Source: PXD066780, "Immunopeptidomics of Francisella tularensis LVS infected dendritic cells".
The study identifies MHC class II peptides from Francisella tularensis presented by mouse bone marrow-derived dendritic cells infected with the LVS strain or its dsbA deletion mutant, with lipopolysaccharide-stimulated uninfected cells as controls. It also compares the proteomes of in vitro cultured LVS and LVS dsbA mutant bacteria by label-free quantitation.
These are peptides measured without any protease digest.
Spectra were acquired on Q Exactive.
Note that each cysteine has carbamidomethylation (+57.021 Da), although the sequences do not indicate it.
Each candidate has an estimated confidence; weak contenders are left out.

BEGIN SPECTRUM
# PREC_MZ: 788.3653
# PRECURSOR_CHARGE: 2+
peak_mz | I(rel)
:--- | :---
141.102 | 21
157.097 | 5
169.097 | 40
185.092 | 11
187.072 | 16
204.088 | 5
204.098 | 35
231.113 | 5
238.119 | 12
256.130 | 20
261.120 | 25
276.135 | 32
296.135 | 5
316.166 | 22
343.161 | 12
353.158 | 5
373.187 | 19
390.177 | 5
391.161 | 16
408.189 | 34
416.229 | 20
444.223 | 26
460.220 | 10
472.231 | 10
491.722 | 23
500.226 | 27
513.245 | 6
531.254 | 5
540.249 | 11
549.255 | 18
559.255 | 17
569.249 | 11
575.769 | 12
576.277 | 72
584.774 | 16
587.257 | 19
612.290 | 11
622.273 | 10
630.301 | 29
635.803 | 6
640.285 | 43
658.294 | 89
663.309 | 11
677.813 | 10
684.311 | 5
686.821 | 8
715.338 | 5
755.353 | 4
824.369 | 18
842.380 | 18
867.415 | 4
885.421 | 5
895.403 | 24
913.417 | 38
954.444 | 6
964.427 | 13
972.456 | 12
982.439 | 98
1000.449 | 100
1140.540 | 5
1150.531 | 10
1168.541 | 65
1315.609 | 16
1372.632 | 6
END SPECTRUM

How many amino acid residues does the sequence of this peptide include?
17 residues.

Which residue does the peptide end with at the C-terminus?
N, asparagine.

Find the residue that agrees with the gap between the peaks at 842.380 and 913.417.
Measured gap 71.037 versus residue mass 71.037: a match to alanine (A).

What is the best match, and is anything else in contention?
{"FGTGHSAPSASPAFGAN": 0.99}

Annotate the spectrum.
internal AP-CO: 141.102
internal PS-CO: 157.097
internal AP: 169.097
internal PS: 185.092
y2-NH3: 187.072
y2: 204.098
internal SAP-H2O: 238.119
internal SAP: 256.130
y3: 261.120
internal AFG: 276.135
internal TGH: 296.135
internal PAF: 316.166
internal SAPS: 343.161
internal GTGH: 353.158
internal PAFG: 373.187
y4-H2O: 390.177
y4-NH3: 391.161
y4: 408.189
internal PAFGA: 444.223
a5: 472.231
b11-H2O++: 491.722
b5: 500.226
b12-H2O++: 540.249
b12++: 549.255
y6-NH3: 559.255
b6-H2O: 569.249
b13-H2O++: 575.769
y6: 576.277
b13++: 584.774
b6: 587.257
a7: 630.301
b7-H2O: 640.285
b7: 658.294
y7: 663.309
b15-H2O++: 677.813
b15++: 686.821
b8: 755.353
b9-H2O: 824.369
b9: 842.380
a10: 885.421
b10-H2O: 895.403
b10: 913.417
a11: 972.456
b11-H2O: 982.439
b11: 1000.449
a13: 1140.540
b13-H2O: 1150.531
b13: 1168.541
b14: 1315.609
b15: 1372.632

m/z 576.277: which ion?
m/z: 576.277 | Ion: y6 | Description: the last 6 residues (PAFGAN), charge 1+

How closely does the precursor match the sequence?
Expected m/z 788.3630; deviation +3.0 ppm.